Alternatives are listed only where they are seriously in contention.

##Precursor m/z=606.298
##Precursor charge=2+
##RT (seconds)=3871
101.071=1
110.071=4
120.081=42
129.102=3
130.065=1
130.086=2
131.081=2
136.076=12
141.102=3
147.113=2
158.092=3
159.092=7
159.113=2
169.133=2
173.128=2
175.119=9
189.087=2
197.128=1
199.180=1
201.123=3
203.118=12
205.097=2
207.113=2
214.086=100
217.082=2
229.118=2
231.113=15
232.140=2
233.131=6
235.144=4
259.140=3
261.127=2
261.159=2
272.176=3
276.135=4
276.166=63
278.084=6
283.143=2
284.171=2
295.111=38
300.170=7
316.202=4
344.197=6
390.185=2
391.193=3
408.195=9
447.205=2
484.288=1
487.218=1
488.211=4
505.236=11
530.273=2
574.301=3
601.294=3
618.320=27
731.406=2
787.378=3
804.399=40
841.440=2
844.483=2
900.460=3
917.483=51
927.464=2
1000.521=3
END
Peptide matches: {"FM[Oxidation]LWLNDTR": "near certain, 99%"}
Modifications: oxidation on M2
Formula: C55H82N14O15S
Calculated monoisotopic mass: 1210.5805 Da
Explained intensity: 66%
Bonds covered: 7 of 8
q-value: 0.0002
From protein: FACT complex subunit Ssrp1 (Ssrp, Q05344)
Organism: Drosophila melanogaster
Precursor neutral mass: 1210.581 Da
Specificity: one end was not made by the enzyme
Order not fixed by the main ion series: F1-M2
Matched peaks: immonium F 120.081; y1-17 158.092; immonium W 159.092; y1 175.119; internal-DT-28 189.087; internal-DT 217.082; b2-64 231.113; internal-M[Oxidation]L-28 233.131; y2-17 259.140; internal-M[Oxidation]L 261.127; internal-LW-28 272.176; y2 276.166; b2 295.111; internal-LW 300.170; b3-64 344.197; b3-18 390.185; y3 391.193; b3 408.195; internal-M[Oxidation]LW 447.205; y4-17 488.211; y4 505.236; b4-64 530.273; p-64^2 574.301; y5-17 601.294; y5 618.320; y6-17 787.378; y6 804.399; y7-17 900.460; y7 917.483; y8-64 1000.521

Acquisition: Taxon: Drosophila melanogaster. Proteolysis was carried out with trypsin. Note that the data were acquired on Q Exactive with HCD fragmentation.